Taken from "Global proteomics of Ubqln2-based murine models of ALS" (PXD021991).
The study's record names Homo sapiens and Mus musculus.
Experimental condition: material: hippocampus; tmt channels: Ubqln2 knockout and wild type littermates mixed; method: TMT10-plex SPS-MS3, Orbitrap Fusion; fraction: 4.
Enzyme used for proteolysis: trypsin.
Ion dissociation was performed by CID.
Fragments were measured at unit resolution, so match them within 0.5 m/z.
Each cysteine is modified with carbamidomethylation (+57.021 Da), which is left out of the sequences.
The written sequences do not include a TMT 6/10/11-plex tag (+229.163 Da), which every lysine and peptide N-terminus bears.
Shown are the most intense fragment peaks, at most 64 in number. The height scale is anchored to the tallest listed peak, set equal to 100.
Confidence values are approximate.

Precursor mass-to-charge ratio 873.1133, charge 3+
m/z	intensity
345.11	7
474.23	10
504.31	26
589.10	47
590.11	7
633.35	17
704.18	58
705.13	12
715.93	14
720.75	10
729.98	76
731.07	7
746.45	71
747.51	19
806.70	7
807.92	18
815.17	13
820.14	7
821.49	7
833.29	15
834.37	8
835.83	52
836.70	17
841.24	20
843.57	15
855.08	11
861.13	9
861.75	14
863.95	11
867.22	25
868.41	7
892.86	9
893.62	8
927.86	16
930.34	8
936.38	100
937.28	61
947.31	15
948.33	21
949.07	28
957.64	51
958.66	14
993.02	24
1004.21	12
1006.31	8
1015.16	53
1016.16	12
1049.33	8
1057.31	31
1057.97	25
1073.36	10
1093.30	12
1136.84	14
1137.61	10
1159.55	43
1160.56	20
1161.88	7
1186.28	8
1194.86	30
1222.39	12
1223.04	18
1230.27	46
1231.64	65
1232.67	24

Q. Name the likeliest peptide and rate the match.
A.
1. DEDDENGPKPNSDLEAGK - near certain

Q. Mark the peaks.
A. b1 (345.11), b2 (474.23), y3 (504.31), b3 (589.10), b3 13C (590.11), y4 (633.35), b4 (704.18), b4 13C (705.13), b9-H2O²⁺ (720.75), b9²⁺ (729.98), y5 (746.45), y5 13C (747.51), y11²⁺ (807.92), b5-H2O (815.17), b5 (833.29), b5 13C (834.37), y12²⁺ or b11²⁺ (835.83), precursor-H2O³⁺ (867.22), y13²⁺ (892.86), b13²⁺ (936.38), b6 (947.31), y7 (948.33), y14²⁺ (957.64), b14²⁺ (993.02), b7 (1004.21), y15²⁺ (1015.16), b15²⁺ (1057.31), a8 (1073.36), b16²⁺ (1093.30), y9 (1159.55), y9 13C (1160.56)

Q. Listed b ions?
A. b1, b2, b3, b4, b5, b6, b7, b9, b13, b14, b15 and b16.

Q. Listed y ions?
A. y3, y4, y5, y7, y9, y11, y13, y14 and y15.

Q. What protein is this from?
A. Sodium channel protein type 2 subunit alpha (SCN2A, Q99250, Homo sapiens), residues 43 to 60 (shared; other genes: 1).

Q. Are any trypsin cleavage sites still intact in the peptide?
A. No missed sites.